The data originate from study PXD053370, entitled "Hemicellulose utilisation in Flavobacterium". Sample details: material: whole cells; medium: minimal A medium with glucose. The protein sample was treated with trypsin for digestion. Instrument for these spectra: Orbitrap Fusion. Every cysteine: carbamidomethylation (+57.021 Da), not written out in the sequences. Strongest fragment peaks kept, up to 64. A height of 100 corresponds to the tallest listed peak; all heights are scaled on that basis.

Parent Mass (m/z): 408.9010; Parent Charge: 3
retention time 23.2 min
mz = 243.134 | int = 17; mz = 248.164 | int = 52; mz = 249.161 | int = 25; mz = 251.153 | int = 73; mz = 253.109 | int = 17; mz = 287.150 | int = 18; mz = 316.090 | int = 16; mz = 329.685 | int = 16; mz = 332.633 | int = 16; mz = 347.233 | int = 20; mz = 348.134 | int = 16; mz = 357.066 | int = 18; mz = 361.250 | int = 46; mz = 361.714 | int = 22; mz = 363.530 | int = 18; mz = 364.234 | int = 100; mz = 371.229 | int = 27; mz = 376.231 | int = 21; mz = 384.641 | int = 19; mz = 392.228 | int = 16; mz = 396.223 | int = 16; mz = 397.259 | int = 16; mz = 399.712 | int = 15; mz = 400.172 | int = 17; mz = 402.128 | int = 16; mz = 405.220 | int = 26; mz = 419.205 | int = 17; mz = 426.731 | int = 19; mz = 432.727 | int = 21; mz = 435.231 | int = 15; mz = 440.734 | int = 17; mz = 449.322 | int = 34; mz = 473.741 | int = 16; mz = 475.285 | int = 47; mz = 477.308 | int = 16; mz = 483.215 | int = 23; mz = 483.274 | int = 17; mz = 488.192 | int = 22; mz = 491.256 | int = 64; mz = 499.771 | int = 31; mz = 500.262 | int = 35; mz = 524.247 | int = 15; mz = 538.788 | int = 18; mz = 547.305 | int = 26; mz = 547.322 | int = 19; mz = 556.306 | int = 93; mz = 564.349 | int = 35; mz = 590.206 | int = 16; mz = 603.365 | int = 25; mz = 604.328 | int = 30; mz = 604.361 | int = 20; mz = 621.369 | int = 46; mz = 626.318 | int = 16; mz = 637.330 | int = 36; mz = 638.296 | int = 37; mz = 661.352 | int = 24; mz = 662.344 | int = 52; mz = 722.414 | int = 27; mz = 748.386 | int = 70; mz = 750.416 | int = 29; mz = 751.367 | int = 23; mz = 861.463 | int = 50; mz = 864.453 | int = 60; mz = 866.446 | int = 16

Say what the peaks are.
248.164 y2, 361.250 y3, 475.285 y4, 604.328 y5, 661.352 y6, 748.386 y7, 861.463 y8, 499.771 y9 2+, 556.306 y10 2+, 364.234 b3, 564.349 b5, 621.369 b6, 750.416 b7, 864.453 b8, 432.727 b8 2+, 491.256 y9-NH3 2+, 547.305 y10-H2O 2+, 603.365 b6-H2O, 722.414 a7

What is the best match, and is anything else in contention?
LLHLSGENITK - firm